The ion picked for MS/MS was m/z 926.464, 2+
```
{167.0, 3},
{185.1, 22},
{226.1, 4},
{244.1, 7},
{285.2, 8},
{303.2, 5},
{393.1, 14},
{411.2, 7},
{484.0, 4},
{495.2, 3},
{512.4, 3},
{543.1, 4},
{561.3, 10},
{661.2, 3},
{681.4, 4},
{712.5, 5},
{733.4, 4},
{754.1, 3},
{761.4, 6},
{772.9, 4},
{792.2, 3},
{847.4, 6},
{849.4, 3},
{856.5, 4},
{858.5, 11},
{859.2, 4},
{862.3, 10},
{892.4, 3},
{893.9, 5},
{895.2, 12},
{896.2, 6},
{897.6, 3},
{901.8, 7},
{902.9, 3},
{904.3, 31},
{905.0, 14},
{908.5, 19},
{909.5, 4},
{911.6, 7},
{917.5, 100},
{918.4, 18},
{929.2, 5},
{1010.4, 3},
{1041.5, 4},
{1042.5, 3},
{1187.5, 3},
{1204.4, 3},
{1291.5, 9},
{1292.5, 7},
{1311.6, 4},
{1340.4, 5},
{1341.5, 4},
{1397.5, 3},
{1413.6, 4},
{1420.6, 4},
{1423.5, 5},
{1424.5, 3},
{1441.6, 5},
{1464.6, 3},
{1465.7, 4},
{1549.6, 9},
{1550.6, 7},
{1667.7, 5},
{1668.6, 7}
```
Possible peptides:
1. K(+8.01)R(+10.01)EESYLSNSQTPER(+10.01)	99%
PTMs: a heavy SILAC label on K1, a heavy SILAC label on R2 and a heavy SILAC label on R15; Formula: C57[13C]18H122N14[15N]10O29; Explained intensity: 53%; Backbone bonds with an ion: 9 of 14; Protein: HAUS augmin-like complex subunit 6 (HAUS6, Q7Z4H7); Protein positions: 847-861; Taxon: Homo sapiens; Neutral mass: 1850.913 Da; Residues whose order the peaks leave open: L7-Q11, P13-E14
Labelled peaks:
  185.1 y1
  411.2 y3
  512.4 y4
  1041.5 y9
  1204.4 y10
  1291.5 y11
  1420.6 y12
  1549.6 y13
  858.5 y14(2+)
  303.2 b2
  561.3 b4
  1340.4 b11
  1441.6 b12
  1667.7 b14
  167.0 y1-H2O
  393.1 y3-H2O
  495.2 y4-NH3
  1187.5 y10-NH3
  285.2 b2-H2O
  543.1 b4-H2O
  1423.5 b12-H2O
  917.5 parent-H2O(2+)
  1042.5 y9 iso1
  1292.5 y11 iso1
  1341.5 b11 iso1
  1424.5 b12-H2O iso1
  1550.6 y13 iso1

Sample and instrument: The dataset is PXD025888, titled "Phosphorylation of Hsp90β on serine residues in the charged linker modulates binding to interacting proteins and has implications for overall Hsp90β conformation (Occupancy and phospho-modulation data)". This sample is of Homo sapiens origin. MS instrument: Orbitrap Fusion. Expect fragment mass errors of up to 0.5 m/z.